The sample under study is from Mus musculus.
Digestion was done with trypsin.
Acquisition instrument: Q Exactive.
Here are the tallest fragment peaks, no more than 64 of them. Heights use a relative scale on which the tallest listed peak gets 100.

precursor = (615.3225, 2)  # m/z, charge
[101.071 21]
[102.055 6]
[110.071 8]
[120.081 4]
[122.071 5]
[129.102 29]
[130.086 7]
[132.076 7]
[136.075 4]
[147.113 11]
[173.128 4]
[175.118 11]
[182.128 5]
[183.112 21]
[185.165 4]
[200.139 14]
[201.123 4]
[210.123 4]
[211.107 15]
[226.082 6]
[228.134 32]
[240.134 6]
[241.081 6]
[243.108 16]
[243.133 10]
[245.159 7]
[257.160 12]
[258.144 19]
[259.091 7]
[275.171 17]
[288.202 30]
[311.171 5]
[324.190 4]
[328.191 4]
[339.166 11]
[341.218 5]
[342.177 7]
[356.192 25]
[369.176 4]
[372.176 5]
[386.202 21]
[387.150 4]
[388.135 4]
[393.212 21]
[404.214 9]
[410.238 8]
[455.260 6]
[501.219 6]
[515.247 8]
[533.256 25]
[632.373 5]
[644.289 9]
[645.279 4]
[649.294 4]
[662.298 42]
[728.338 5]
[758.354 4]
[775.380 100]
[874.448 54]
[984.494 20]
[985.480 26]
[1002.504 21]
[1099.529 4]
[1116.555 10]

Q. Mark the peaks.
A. 147.113 [y1 +K], 275.171 [y2 +Q], 404.214 [y3 +E], 533.256 [y4 +E], 662.298 [y5 +E], 775.380 [y6 +L], 874.448 [y7 +V], 1002.504 [y8 +Q], 1116.555 [y9 +N], 228.134 [b2 +LN], 356.192 [b3 +Q], 455.260 [b4 +V], 129.102 [y1-H2O], 130.086 [y1-NH3], 257.160 [y2-H2O], 258.144 [y2-NH3], 386.202 [y3-H2O], 515.247 [y4-H2O], 644.289 [y5-H2O], 758.354 [y6-NH3], 984.494 [y8-H2O], 985.480 [y8-NH3], 1099.529 [y9-NH3], 210.123 [b2-H2O], 211.107 [b2-NH3], 339.166 [b3-NH3], 200.139 [a2], 241.081 [int. EE-H2O], 243.108 [int. NQ], 243.133 [int. LE], 259.091 [int. EE], 341.218 [int. QVL], 342.177 [int. NQV], 372.176 [int. LEE], 387.150 [int. EEQ], 388.135 [int. EEE], 501.219 [int. LEEE], 101.071 [imm(Q)], 102.055 [imm(E)]

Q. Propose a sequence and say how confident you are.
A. LNQVLEEEQK
Est. probability: 99%